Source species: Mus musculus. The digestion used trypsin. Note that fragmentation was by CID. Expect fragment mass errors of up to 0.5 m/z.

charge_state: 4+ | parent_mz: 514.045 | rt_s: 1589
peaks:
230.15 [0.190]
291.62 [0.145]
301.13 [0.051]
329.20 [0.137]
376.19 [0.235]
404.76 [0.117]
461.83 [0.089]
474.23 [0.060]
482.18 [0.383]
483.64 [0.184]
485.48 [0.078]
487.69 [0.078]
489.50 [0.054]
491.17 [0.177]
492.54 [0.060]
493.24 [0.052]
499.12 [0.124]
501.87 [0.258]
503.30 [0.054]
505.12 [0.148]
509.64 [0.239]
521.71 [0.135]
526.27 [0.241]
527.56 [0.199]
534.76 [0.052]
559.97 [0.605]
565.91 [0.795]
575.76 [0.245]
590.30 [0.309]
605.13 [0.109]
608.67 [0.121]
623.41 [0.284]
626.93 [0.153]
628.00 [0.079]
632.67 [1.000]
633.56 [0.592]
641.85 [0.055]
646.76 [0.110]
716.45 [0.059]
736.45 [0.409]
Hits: {"[TMT6plex]-VPRPENEQLRNDK[TMT6plex]": "99%"}
Molecular formula: C82[13C]8H151N25[15N]2O27 | Bonds covered: 10 of 12 | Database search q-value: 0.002 | Taxon: Mus musculus | Order not shown by the fragments: P2-R3, P4-E5
Assigned peaks:
- y1, 376.19
- y2, 491.17
- y3, 605.13
- y6^2+, 501.87
- y8^2+, 623.41
- y10^2+, 736.45
- y12^3+, 575.76
- b1, 329.20
- b3^2+, 291.62
- b5^2+, 404.76
- b6^2+, 461.83
- b7^2+, 526.27
- b8^2+, 590.30
- b9^2+, 646.76
- b11^3+, 521.71
- b12^3+, 559.97
- y2-NH3, 474.23
- a1, 301.13
- precursor-H2O^4+, 509.64